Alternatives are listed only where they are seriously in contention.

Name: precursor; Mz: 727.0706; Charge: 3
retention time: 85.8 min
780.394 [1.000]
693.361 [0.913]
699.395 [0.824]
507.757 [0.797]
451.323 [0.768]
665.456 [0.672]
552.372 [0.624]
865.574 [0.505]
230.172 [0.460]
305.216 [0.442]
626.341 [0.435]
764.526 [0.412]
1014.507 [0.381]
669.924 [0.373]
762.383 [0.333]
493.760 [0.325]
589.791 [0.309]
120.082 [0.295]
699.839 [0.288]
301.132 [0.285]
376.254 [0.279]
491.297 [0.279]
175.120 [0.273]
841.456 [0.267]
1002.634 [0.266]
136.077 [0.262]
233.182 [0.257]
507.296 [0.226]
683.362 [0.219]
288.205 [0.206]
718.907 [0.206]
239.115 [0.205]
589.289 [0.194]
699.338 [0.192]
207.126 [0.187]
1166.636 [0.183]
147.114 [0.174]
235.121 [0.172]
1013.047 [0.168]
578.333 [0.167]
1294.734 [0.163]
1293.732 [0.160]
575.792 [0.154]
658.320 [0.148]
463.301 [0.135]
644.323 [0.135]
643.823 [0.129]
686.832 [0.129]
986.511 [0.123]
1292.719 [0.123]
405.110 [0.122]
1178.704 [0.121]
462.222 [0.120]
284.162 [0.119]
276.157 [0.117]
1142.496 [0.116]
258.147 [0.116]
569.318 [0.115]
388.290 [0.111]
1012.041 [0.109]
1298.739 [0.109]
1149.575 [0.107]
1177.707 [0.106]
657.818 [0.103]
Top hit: [+304.2071]-AMADSPHYHTVLTK[+304.2071] (high)
PTMs: a TMTpro tag on the N-terminus and a TMTpro tag on K14
Calculated mass: 2178.1753 Da
Bond coverage: 12 of 13
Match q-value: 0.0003
Protein's organism: Mus musculus
Order not fixed by the main ion series: P6-H7
Annotated peaks:
136.077	imm. Y
207.126	internal PH-28
235.121	internal PH
239.115	internal HT
301.132	internal HY
305.216	intact tag
376.254	b1
451.323	y1
507.296	b2
507.757	b7^2
552.372	y2
578.333	b3
589.289	b8^2
657.818	b9^2
658.320	b9^2 13C
665.456	y3
693.361	b4
699.338	b10-18^2
699.839	b10-18^2 13C
762.383	b5-18
764.526	y4
780.394	b5
865.574	y5
986.511	a7
1002.634	y6
1014.507	b7

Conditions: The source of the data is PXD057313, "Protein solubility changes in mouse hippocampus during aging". The biological source of the sample is Mus musculus. Experimental condition: run type: fraction series; material: hippocampus; fraction: 1. Digested with trypsin. The instrument in this experiment was Orbitrap Exploris 480; ions were fragmented by HCD.